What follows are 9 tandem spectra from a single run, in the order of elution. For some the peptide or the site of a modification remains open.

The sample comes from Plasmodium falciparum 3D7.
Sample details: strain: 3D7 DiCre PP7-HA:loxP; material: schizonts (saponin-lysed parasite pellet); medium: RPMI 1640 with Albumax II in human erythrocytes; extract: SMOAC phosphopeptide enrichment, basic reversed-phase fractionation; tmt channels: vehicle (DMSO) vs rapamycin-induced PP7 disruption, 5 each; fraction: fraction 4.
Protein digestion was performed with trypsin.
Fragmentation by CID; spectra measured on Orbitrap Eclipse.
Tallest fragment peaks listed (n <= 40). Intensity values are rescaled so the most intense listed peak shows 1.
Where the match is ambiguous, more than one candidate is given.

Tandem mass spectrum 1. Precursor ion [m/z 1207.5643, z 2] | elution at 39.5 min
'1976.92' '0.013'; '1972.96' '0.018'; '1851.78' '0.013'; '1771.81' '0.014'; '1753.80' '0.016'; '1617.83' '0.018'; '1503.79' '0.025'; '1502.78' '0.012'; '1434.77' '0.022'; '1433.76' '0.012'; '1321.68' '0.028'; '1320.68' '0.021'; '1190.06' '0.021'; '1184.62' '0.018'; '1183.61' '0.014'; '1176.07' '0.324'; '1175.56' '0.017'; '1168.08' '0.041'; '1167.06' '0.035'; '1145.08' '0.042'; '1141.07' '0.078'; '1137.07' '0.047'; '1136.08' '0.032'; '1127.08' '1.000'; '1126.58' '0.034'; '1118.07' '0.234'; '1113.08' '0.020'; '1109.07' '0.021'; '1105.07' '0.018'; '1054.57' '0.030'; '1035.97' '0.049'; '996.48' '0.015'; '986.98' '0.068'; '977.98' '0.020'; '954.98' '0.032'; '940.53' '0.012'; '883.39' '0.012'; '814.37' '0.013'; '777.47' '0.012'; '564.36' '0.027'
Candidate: [TMT6plex]-DAHM[Oxidation]NS[Phospho]LHENYNVSTK[TMT6plex] - 0.90
Calculated monoisotopic mass: 2413.1139 Da | Bonds covered: 8 of 15 | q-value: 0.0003 | Residues the ladder does not order: D1-N5, N12-V13, S14-K16
Explained peaks: {"564.36": "y3", "777.47": "y5", "814.37": "b5", "883.39": "b6-H3PO4", "940.53": "y6", "996.48": "b7-H3PO4", "1054.57": "y7", "1183.61": "y8", "1184.62": "y8+i", "1320.68": "y9", "1321.68": "y9+i", "1433.76": "y10", "1502.78": "y11-H3PO4"}

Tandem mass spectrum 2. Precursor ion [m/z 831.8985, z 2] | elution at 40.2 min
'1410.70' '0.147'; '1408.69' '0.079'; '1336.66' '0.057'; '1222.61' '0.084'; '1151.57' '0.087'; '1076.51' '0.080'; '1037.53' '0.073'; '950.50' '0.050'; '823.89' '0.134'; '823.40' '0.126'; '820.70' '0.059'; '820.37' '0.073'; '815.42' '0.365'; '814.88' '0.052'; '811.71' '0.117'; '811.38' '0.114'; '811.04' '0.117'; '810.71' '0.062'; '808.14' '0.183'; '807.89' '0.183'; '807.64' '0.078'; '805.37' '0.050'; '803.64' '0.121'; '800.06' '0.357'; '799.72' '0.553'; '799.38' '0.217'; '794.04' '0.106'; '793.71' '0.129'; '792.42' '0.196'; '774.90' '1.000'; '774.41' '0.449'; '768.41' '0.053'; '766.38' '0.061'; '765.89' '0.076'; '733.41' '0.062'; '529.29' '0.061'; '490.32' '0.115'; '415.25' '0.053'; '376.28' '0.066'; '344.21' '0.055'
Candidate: [TMT6plex]-NANS[Phospho]FSNENK[TMT6plex] - 0.70; alternatively [TMT6plex]-NANSFS[Phospho]NENK[TMT6plex] - 0.20
Localization is not certain.
Explained peaks, taking the likeliest candidate: {"344.21": "b1", "376.28": "y1", "415.25": "b2", "490.32": "y2", "529.29": "b3", "733.41": "y4"}

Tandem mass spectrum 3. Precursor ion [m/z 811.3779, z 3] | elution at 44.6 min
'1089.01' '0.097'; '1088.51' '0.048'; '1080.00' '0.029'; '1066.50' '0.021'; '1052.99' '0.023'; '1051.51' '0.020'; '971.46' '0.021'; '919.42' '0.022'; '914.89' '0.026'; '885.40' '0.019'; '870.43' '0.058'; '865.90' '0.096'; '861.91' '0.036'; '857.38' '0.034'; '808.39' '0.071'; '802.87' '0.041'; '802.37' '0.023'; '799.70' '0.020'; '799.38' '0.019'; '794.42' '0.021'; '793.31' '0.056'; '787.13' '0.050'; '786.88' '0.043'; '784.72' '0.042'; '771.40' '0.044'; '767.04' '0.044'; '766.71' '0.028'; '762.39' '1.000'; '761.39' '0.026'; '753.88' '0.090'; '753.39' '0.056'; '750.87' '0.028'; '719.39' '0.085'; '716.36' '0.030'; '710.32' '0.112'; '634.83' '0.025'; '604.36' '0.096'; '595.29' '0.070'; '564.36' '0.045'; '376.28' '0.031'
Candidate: [TMT6plex]-YSDDSNK[TMT6plex]YS[Phospho]DDNNK[TMT6plex] - 0.99
Calculated monoisotopic mass: 2431.1149 Da | Bonds covered: 7 of 13 | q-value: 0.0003 | Residues the ladder does not order: Y1-D3, S5-K7, S9-D10
Explained peaks: {"376.28": "y1", "595.29": "b3", "604.36": "y3", "634.83": "b7^2", "710.32": "b4", "716.36": "b8^2", "719.39": "y4", "750.87": "b9-H3PO4^2", "802.37": "int NK[TMT6plex]YS[Phospho]", "808.39": "b10-H3PO4^2", "857.38": "b10^2", "861.91": "y10^2", "865.90": "b11-H3PO4^2", "870.43": "y11-H3PO4^2", "914.89": "b11^2", "919.42": "y11^2", "971.46": "y13-H3PO4^2", "1066.50": "y7-H3PO4"}

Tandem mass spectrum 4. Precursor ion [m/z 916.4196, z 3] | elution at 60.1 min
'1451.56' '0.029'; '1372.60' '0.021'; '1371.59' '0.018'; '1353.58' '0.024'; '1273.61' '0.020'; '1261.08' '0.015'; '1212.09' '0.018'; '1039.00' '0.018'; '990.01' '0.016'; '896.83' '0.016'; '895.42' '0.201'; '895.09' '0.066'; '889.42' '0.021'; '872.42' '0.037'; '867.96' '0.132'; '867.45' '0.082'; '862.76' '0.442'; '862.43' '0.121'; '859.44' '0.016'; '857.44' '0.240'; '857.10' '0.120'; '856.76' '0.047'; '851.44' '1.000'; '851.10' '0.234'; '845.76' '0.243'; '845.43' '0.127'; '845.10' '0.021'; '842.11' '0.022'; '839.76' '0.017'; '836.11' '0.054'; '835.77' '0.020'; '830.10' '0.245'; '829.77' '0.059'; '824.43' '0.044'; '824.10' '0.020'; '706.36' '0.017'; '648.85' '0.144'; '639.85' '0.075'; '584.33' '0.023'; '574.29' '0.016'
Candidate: [TMT6plex]-M[Oxidation]NT[Phospho]NNRS[Phospho]IDERNNYLMK[TMT6plex] - 0.90
Calculated monoisotopic mass: 2746.2375 Da | Bonds covered: 3 of 16 | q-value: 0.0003 | Residues the ladder does not order: M1-I8, R11-K17
Explained peaks: {"574.29": "b3-H3PO4", "584.33": "y7^2", "639.85": "y8-H2O^2", "648.85": "y8^2", "706.36": "y9^2", "895.09": "prec-CH4SO^3", "895.42": "prec-CH4SO^3+i", "1353.58": "b9-H3PO4", "1451.56": "b9"}

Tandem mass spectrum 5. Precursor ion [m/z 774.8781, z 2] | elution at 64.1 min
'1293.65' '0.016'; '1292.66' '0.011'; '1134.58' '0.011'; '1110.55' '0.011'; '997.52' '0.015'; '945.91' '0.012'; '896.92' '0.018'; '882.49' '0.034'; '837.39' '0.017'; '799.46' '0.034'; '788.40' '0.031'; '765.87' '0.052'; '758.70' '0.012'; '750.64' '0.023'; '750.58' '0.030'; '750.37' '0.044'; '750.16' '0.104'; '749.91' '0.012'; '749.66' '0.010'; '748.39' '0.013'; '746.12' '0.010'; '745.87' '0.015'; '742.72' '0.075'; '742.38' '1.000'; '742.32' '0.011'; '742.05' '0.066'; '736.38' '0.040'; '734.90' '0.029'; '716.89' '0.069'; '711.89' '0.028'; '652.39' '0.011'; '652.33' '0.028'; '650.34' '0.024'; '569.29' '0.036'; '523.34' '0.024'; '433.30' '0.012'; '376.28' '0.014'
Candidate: [TMT6plex]-SHDT[Phospho]FEFK[TMT6plex] - 0.90
Calculated monoisotopic mass: 1547.7427 Da | Bonds covered: 5 of 7 | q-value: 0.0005 | Residues the ladder does not order: S1-D3
Explained peaks: {"376.28": "y1", "523.34": "y2", "569.29": "b3", "652.33": "b4-H3PO4", "652.39": "y3", "765.87": "prec-H2O^2", "799.46": "y4", "882.49": "y5-H3PO4", "997.52": "y6-H3PO4", "1134.58": "y7-H3PO4"}

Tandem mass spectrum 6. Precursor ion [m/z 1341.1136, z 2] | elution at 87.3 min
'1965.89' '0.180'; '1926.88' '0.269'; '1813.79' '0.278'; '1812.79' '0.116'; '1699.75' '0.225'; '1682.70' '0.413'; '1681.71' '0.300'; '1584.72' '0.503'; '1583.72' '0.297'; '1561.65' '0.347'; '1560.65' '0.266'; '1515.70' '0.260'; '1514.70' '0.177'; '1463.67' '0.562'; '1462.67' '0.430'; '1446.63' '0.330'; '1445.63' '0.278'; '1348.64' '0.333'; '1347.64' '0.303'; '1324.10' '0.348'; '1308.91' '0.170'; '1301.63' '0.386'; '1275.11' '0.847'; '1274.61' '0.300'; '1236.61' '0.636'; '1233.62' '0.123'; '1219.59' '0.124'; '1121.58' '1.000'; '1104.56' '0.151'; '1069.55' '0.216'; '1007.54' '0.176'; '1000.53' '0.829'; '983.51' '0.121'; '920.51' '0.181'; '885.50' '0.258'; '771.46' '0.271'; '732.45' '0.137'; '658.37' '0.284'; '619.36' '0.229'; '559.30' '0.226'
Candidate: [TMT6plex]-QSNVLNDS[Phospho]YDDNSGMINEK[TMT6plex] - 0.99
Calculated monoisotopic mass: 2680.2093 Da | Bonds covered: 12 of 18 | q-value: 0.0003 | Residues the ladder does not order: Q1-N3, Y9-D10, G14-M15, N17-K19
Explained peaks: {"559.30": "b3", "619.36": "y3", "658.37": "b4", "732.45": "y4", "771.46": "b5", "885.50": "b6", "920.51": "y6", "983.51": "b7-NH3", "1000.53": "b7", "1007.54": "y7", "1069.55": "b8-H3PO4", "1104.56": "y8-NH3", "1121.58": "y8", "1219.59": "y9-NH3", "1236.61": "y9", "1347.64": "b10-H3PO4", "1348.64": "b10-H3PO4+i", "1445.63": "b10", "1446.63": "b10+i", "1462.67": "b11-H3PO4", "1463.67": "b11-H3PO4+i", "1514.70": "y11", "1515.70": "y11+i", "1560.65": "b11", "1561.65": "b11+i", "1583.72": "y12-H3PO4", "1584.72": "y12-H3PO4+i", "1681.71": "y12", "1682.70": "y12+i", "1812.79": "y14-H3PO4"}

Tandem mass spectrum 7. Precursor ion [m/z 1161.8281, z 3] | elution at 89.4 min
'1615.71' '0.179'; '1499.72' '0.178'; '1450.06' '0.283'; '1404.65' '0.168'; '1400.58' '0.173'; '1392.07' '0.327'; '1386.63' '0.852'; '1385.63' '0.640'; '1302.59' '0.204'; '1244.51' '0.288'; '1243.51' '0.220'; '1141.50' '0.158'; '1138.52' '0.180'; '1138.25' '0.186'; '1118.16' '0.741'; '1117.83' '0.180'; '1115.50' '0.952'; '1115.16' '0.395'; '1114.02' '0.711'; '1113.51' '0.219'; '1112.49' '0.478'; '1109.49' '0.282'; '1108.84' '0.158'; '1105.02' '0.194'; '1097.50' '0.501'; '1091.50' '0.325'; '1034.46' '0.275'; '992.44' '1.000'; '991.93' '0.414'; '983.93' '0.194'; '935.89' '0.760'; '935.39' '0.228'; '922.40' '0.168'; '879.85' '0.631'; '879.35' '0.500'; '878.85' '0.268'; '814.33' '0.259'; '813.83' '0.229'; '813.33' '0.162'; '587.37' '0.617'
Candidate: [TMT6plex]-DNNNYYDDHMNMILTS[Phospho]NEC[Carbamidomethyl]NEPNK[TMT6plex] - 0.85; alternatively something else - 0.15
Calculated monoisotopic mass: 3482.4620 Da | Bonds covered: 7 of 23 | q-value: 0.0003 | Residues the ladder does not order: D1-D8, H9-N11, S16-E21, P22-K24
Explained peaks: {"587.37": "y3", "813.33": "b11^2", "813.83": "b11^2+i", "814.33": "b11^2+2i", "878.85": "b12^2", "879.35": "b12^2+i", "879.85": "b12^2+2i", "935.39": "b13^2", "991.93": "b14^2", "1112.49": "y16-NH3^2", "1243.51": "b8", "1244.51": "b8+i", "1302.59": "y9-H3PO4", "1400.58": "y9"}

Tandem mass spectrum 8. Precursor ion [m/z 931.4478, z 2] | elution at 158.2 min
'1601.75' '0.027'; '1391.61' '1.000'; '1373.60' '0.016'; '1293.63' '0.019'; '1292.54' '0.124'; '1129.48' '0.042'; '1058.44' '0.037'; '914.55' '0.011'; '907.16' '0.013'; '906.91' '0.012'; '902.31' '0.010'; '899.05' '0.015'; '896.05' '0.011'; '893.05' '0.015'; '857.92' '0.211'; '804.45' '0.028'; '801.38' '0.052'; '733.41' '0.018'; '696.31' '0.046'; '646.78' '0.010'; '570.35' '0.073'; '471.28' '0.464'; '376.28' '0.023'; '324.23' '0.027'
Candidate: [TMT6plex]-TC[Carbamidomethyl]S[Phospho]IGTEAYVPLLE - 0.40; alternatively [TMT6plex]-T[Phospho]C[Carbamidomethyl]SIGTEAYVPLLE - 0.35; alternatively [TMT6plex]-TC[Carbamidomethyl]SIGT[Phospho]EAYVPLLE - 0.15
Localization is not certain.
Explained peaks, taking the likeliest candidate: {"324.23": "int PLL", "471.28": "y4", "570.35": "y5", "733.41": "y6", "804.45": "y7", "1058.44": "b7", "1129.48": "b8", "1292.54": "b9", "1293.63": "b10-H3PO4", "1373.60": "b10-H2O", "1391.61": "b10", "1601.75": "b12"}

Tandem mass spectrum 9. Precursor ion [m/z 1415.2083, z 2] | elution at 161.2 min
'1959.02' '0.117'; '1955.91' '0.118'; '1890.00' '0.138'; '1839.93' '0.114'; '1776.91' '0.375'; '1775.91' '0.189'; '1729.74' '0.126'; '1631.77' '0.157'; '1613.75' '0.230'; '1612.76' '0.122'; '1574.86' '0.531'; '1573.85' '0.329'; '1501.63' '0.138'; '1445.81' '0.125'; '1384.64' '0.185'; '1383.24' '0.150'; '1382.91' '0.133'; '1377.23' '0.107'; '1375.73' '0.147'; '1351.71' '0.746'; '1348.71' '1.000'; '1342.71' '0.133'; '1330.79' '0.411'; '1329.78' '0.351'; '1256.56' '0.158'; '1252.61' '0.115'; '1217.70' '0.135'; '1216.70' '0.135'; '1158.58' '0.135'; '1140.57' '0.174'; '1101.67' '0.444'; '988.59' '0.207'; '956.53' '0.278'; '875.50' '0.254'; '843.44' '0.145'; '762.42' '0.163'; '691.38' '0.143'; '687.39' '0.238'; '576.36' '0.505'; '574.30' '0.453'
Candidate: [TMT6plex]-TQDIS[Phospho]SISDEDIDIILADAEK[TMT6plex] - 0.50; alternatively [TMT6plex]-TQDISS[Phospho]ISDEDIDIILADAEK[TMT6plex] - 0.45
Localization is not certain.
Explained peaks, taking the likeliest candidate: {"574.30": "b3", "576.36": "y3", "687.39": "b4", "691.38": "y4", "762.42": "y5", "843.44": "b6-H3PO4", "875.50": "y6", "956.53": "b7-H3PO4", "988.59": "y7", "1101.67": "y8", "1158.58": "b9-H3PO4", "1216.70": "y9", "1217.70": "y9+i", "1256.56": "b9", "1329.78": "y10", "1330.79": "y10+i", "1573.85": "y12", "1574.86": "y12+i", "1775.91": "y14", "1776.91": "y14+i", "1959.02": "y16-NH3"}